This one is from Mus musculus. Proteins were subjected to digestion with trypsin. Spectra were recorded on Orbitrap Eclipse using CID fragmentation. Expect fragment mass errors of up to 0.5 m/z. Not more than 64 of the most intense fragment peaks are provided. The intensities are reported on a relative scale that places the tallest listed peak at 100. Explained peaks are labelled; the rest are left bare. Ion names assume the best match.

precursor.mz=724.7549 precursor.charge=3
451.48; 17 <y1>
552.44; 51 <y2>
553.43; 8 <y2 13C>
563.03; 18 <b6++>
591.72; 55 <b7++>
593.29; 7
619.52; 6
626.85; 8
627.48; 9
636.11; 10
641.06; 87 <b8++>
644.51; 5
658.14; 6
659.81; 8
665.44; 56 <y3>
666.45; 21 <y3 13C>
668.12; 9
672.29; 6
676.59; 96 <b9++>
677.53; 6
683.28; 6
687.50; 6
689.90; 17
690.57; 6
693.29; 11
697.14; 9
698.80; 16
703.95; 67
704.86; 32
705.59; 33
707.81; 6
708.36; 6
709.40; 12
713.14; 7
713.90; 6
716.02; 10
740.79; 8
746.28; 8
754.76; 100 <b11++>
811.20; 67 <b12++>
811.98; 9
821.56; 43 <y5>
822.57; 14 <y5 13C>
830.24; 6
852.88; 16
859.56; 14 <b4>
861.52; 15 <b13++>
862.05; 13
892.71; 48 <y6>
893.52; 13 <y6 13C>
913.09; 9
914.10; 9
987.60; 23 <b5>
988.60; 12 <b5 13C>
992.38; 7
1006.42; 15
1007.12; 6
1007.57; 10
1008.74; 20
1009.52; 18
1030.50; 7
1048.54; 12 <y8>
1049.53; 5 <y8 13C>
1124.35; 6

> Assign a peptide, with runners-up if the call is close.
- [TMTpro]-MYFIQHGVAGVITK[TMTpro] (confidence 99%)

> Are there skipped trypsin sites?
Missed sites: 0.

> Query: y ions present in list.
y1, y2, y3, y5, y6 and y8.

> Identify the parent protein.
Potassium/sodium hyperpolarization-activated cyclic nucleotide-gated channel 1 (Hcn1, O88704), residues 501 to 514.